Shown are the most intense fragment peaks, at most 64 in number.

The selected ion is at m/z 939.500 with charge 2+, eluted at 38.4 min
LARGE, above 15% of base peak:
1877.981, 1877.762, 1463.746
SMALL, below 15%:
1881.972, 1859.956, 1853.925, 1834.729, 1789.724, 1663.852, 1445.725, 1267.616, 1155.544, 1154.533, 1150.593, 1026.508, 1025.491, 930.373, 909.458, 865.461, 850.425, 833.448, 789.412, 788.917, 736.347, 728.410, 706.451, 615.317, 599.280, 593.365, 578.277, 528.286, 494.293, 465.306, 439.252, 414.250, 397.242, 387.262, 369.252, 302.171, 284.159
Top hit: TLSIPVIEC[+57.0215]HLSNPAAR, tentative; or TLSLPVIEC[+57.0215]HLSNPAAR, tentative
What each peak is for the first candidate: y4 = 414.250; y5 = 528.286; y6 = 615.317; y7 = 728.410; y8 = 865.461; y9 = 1025.491; y10 = 1154.533; y11 = 1267.616; y13 = 1463.746; y14^2+ = 788.917; y15 = 1663.852; b3 = 302.171; b10 = 1150.593; y13-H2O = 1445.725; b3-H2O = 284.159; b4-H2O = 397.242; b5-H2O = 494.293; b6-H2O = 593.365; b7-H2O = 706.451; prec = 1877.981; PVIE internal = 439.252; PVIEC[+57.0215] internal = 599.280; PVIEC[+57.0215]H internal = 736.347; y14^2+ 13C = 789.412; y10 13C = 1155.544

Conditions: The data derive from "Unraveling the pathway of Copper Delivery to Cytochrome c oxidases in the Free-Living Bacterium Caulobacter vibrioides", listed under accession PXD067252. This one is from Caulobacter vibrioides NA1000. The sample: strain: NA1000; material: whole cells. Digestion: trypsin. These spectra were measured on timsTOF Pro.